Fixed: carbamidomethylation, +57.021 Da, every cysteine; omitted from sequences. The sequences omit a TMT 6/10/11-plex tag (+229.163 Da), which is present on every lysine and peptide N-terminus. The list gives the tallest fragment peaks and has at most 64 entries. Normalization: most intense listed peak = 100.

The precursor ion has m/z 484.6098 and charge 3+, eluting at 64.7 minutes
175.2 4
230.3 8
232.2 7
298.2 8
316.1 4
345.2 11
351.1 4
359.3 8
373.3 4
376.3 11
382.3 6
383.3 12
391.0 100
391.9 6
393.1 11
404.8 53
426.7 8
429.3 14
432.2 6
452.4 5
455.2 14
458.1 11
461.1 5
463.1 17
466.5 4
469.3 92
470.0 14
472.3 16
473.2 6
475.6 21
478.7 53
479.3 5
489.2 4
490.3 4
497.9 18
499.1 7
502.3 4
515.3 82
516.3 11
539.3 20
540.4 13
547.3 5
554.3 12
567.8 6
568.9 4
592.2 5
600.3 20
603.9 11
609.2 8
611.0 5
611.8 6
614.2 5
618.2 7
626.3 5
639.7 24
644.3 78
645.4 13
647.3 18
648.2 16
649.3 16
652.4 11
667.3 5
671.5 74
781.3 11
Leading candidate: ELQAHEGLLGR
Posterior probability: 0.99
Formula: C60[13C]4H107N18[15N]O19 | Monoisotopic mass: 1450.8095 Da | Precursor mass error: -1.3 ppm | Explained intensity: 66% | Source protein: Dynein heavy chain 1 (PAPYR_1981, A0ABQ8UXC6) | Protein positions: 1029-1039 | Measured neutral mass: 1450.808 Da
Annotation:
175.2 → y1 +R
232.2 → y2 +G
345.2 → y3 +L
515.3 → y5 +GL
644.3 → y6 +E
781.3 → y7 +H
391.0 → y7 2+
426.7 → y8 2+ +A
547.3 → y10 2+ +LQ
472.3 → b2 +EL
600.3 → b3 +Q
671.5 → b4 +A
404.8 → b5 2+ +H
469.3 → b6 2+ +E
497.9 → b7 2+ +G
554.3 → b8 2+ +L
611.0 → b9 2+ +L
639.7 → b10 2+ +G
359.3 → b1 or y10-H2O 3+
478.7 → parent-H2O 3+
473.2 → b2 iso1
516.3 → y5 iso1
645.4 → y6 iso1

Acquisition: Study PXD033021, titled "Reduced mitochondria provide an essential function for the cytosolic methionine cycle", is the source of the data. Sampled organism(s): Paratrimastix pyriformis. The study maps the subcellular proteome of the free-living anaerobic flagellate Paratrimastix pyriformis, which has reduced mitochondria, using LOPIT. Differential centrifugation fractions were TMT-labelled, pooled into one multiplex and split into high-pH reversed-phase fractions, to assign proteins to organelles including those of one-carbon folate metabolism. Experimental condition: material: cells; tmt channels: differential centrifugation subcellular fractions (LOPIT). Digest: trypsin. The spectra come from Orbitrap Fusion, and fragmentation was by CID. The fragment scans are low resolution (about ±0.5 m/z).